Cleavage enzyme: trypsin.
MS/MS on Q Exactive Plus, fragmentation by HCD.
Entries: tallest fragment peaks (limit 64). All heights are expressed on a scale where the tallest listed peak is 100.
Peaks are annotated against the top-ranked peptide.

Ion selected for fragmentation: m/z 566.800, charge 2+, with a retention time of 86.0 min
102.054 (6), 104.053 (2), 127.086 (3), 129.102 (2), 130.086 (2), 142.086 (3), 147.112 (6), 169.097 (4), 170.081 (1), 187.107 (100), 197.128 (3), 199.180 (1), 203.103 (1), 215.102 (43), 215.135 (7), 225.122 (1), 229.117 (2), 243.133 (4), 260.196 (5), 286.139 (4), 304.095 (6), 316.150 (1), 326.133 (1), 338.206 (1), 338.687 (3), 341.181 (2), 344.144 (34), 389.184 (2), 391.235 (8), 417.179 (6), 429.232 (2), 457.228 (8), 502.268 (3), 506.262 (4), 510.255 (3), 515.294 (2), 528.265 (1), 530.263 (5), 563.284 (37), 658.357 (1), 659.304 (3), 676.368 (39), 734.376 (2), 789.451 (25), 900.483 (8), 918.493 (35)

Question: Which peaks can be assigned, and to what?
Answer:
147.112 y1 +K
260.196 y2 +L
391.235 y3 +M
506.262 y4 +D
563.284 y5 +G
676.368 y6 +L
338.687 y6^2
789.451 y7 +I
918.493 y8 +E
215.102 b2 +DV
344.144 b3 +E
457.228 b4 +I
129.102 y1-H2O
130.086 y1-NH3
658.357 y6-H2O
900.483 y8-H2O
326.133 b3-H2O
187.107 a2
316.150 a3
429.232 a4
225.122 int(EI-H2O)
229.117 int(VE)
243.133 int(EI)
286.139 int(LGD)
304.095 int(GDM)
417.179 int(LGDM)
102.054 E immonium
104.053 M immonium

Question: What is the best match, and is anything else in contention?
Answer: DVEILGDMLK (99%)